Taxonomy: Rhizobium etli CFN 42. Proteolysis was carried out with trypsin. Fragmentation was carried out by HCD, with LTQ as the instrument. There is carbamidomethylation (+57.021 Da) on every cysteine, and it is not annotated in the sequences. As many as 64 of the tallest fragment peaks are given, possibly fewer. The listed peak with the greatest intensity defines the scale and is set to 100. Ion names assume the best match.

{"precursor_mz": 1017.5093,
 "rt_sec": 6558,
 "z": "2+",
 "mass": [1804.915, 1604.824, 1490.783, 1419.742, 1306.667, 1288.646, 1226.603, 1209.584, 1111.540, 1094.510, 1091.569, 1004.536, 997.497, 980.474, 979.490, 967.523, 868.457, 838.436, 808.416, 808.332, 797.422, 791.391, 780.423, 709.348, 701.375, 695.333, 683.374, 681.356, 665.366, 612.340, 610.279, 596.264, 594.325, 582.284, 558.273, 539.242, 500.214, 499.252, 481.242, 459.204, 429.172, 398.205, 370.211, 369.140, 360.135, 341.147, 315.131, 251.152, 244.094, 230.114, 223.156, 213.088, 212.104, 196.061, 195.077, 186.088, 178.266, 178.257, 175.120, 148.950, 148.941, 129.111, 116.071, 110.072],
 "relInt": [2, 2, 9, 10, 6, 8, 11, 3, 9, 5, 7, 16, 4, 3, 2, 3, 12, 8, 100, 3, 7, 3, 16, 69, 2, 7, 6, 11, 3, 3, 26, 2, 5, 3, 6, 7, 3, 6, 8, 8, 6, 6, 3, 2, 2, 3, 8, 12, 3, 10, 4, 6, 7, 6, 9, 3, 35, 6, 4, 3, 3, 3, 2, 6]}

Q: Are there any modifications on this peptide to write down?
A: No.

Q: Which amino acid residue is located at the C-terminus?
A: P, that is, proline.

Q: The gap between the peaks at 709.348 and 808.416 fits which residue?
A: gap=99.068; residue=valine (V); residue mass=99.068

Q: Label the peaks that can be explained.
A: 116.071 = y1 | 230.114 = y2 | 1226.603 = y13 | 251.152 = b2 | 539.242 = b4 | 610.279 = b5 | 709.348 = b6 | 808.416 = b7 | 1004.536 = b9 | 1091.569 = b10 | 1306.667 = b13 | 1419.742 = b14 | 1490.783 = b15 | 1604.824 = b16 | 838.436 = b17++ | 1804.915 = b18 | 212.104 = y2-H2O | 213.088 = y2-NH3 | 341.147 = y3-H2O | 1111.540 = y12-H2O | 1209.584 = y13-NH3 | 791.391 = b7-NH3 | 1288.646 = b13-H2O | 701.375 = b14-H2O++ | 223.156 = a2 | 582.284 = a5 | 681.356 = a6 | 780.423 = a7 | 186.088 = internal AN | 244.094 = internal EN | 315.131 = internal NAE | 360.135 = internal CQA | 370.211 = internal IANA | 398.205 = internal PVSGG | 429.172 = internal NAEN | 459.204 = internal CQAV | 499.252 = internal PVSGGT | 110.072 = immonium H

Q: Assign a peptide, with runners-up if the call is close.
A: HICQAVVPVSGGTIANAENP
Reliability: 99%

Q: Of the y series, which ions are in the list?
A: y1, y2 and y13.

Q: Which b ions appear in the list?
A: b2, b4, b5, b6, b7, b9, b10, b13, b14, b15, b16, b17 and b18.